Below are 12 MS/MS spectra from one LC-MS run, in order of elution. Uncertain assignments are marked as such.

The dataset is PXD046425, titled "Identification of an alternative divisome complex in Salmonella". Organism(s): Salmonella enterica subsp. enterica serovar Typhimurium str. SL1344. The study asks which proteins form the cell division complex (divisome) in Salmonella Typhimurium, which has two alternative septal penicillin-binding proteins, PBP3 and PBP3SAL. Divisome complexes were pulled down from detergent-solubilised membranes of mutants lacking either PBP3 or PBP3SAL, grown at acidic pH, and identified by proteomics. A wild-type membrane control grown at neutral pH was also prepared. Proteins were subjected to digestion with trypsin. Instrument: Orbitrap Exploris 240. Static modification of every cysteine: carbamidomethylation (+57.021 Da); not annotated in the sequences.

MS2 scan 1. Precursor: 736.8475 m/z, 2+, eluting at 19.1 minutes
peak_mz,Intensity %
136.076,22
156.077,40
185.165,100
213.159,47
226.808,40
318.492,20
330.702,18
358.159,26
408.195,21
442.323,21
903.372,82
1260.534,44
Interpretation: VIEDISSTDSQAAH - low
Labelled peaks: 156.077 y1, 185.165 a2, 213.159 b2, 358.159 IED internal, 903.372 y9, 1260.534 y12

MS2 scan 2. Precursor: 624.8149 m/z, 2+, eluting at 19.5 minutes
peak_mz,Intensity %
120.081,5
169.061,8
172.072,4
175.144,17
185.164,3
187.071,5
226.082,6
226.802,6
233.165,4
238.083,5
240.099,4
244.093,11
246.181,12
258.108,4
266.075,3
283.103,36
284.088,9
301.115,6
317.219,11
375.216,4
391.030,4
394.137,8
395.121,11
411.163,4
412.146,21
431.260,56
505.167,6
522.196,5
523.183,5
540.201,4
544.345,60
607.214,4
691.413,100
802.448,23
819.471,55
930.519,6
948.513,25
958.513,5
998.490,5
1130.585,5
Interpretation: DATGCTVINGIK - low
Labelled peaks: 169.061 b2-H2O, 187.071 b2, 317.219 y3, 431.260 y4, 505.167 b5, 544.345 y5

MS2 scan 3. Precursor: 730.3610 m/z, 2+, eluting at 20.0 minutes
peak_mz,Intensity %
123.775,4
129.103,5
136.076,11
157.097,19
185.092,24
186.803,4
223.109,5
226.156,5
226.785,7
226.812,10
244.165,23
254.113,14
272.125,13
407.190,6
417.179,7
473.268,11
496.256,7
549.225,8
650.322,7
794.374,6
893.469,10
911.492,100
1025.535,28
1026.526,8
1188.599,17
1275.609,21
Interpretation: SPSYNPNNLAGTPK - high
Labelled peaks: 129.103 y1-H2O, 136.076 immonium Y, 157.097 a2, 185.092 b2, 226.156 y2-H2O, 244.165 y2, 254.113 b3-H2O, 272.125 b3, 417.179 b4-H2O, 473.268 y5, 549.225 b5, 893.469 y9-H2O, 911.492 y9, 1025.535 y10, 1188.599 y11

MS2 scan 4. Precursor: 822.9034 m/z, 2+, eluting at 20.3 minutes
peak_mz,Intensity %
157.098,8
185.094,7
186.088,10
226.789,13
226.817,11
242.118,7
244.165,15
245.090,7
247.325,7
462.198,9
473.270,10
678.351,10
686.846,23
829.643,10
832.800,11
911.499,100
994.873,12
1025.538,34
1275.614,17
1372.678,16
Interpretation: ANSPSYNPNNLAGTPK - high
Labelled peaks: 186.088 b2, 244.165 y2, 462.198 PSYN internal, 473.270 y5, 686.846 y13++, 911.499 y9, 1025.538 y10, 1275.614 y12, 1372.678 y13

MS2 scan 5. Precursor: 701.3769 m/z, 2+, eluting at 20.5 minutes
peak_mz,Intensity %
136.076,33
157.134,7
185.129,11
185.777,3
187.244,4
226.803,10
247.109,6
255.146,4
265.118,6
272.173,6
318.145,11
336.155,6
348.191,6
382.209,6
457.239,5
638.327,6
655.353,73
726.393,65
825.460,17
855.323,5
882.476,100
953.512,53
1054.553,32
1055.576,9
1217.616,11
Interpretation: IAYTAGVAPASQPR - very high
Labelled peaks: 136.076 immonium Y, 157.134 a2, 185.129 b2, 247.109 YT-H2O internal, 255.146 y2-NH3, 265.118 YT internal, 272.173 y2, 318.145 AYT-H2O internal, 336.155 AYT internal, 348.191 b3, 638.327 y6-NH3, 655.353 y6, 726.393 y7, 825.460 y8, 882.476 y9, 953.512 y10, 1054.553 y11, 1217.616 y12

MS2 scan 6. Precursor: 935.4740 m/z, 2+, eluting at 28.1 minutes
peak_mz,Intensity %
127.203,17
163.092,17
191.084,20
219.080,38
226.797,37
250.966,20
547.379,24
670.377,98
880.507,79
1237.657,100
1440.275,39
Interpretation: M[+15.9949]ASNNVELDPIPVETPK - high
Labelled peaks: 191.084 a2, 219.080 b2, 670.377 y6, 880.507 y8, 1237.657 y11

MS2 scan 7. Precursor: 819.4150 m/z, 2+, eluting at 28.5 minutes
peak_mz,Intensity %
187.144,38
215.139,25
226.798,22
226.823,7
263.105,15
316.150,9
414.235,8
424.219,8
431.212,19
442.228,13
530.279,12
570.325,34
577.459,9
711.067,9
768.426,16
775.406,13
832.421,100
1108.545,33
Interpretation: TITDVFEPGSTVKPM[+15.9949] - moderate; or TITDVFEPGSTVKP[+15.9949]M - very low
Same sequence; the site is what is uncertain.
Labelled peaks for the first candidate: 187.144 a2, 215.139 b2, 263.105 y2, 316.150 TDV internal, 431.212 b4, 442.228 PGSTV internal, 530.279 b5, 570.325 PGSTVK internal, 768.426 y8-CH4SO, 832.421 y8, 1108.545 y10

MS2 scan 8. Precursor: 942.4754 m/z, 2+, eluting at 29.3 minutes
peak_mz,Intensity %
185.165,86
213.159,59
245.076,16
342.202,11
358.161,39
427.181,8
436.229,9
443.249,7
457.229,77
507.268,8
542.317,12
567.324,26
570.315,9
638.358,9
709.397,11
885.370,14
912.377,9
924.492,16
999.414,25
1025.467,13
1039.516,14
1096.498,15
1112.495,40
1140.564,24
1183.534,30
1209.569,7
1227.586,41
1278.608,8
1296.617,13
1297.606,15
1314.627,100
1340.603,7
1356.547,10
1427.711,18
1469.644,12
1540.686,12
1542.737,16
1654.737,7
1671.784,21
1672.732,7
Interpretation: VIEDISSTDSQAAHNLAL - very high
Labelled peaks: 185.165 a2, 213.159 b2, 245.076 ED internal, 342.202 b3, 358.161 IED internal, 436.229 AHNL internal, 457.229 b4, 542.317 a5, 567.324 y5, 570.315 b5, 638.358 y6, 709.397 y7, 924.492 y9, 1039.516 y10, 1140.564 y11, 1227.586 y12, 1296.617 y13-H2O, 1297.606 y13-NH3, 1314.627 y13, 1427.711 y14, 1542.737 y15, 1671.784 y16

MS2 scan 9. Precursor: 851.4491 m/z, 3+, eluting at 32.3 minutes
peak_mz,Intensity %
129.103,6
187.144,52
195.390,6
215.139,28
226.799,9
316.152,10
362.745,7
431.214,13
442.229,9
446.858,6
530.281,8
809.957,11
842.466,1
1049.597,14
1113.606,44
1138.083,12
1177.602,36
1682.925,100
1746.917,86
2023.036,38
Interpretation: TITDVFEPGSTVKPM[+15.9949]VVM[+15.9949]TALQR - very low
Labelled peaks: 187.144 a2, 215.139 b2, 316.152 TDV internal, 431.214 b4, 442.229 PGSTV internal, 530.281 b5, 1113.606 y10-CH4SO, 1177.602 y10, 1682.925 y16-CH4SO, 1746.917 y16, 2023.036 y18

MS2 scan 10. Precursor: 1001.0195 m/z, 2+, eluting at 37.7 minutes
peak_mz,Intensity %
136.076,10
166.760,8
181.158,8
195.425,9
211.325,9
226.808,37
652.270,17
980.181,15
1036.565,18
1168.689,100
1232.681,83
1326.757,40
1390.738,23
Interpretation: YYGGAVSAPVFGAIM[+15.9949]GGVLR - low
Labelled peaks: 136.076 immonium Y, 1036.565 y10, 1168.689 y12-CH4SO, 1232.681 y12, 1326.757 y14-CH4SO, 1390.738 y14

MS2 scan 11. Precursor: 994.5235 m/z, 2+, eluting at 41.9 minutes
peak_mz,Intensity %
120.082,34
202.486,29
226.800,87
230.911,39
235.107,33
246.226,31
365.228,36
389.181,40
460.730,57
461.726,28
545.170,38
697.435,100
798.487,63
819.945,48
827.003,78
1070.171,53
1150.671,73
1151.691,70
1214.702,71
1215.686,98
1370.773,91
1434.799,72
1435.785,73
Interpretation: ATFSFGYGLM[+15.9949]VTPLQLAR - low
Labelled peaks: 120.082 immonium F, 389.181 b4-H2O, 697.435 y6, 798.487 y7, 1214.702 y11, 1370.773 y13-CH4SO, 1434.799 y13

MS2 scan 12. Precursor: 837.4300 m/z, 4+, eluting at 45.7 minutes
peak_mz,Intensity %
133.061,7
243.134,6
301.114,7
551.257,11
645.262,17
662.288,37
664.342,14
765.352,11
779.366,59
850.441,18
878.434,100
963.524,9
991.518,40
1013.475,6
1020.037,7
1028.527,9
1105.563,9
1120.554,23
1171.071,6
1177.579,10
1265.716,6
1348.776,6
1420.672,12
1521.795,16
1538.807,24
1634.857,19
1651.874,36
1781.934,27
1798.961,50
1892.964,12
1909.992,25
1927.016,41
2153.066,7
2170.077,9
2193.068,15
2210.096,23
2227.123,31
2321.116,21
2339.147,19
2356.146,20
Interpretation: unassigned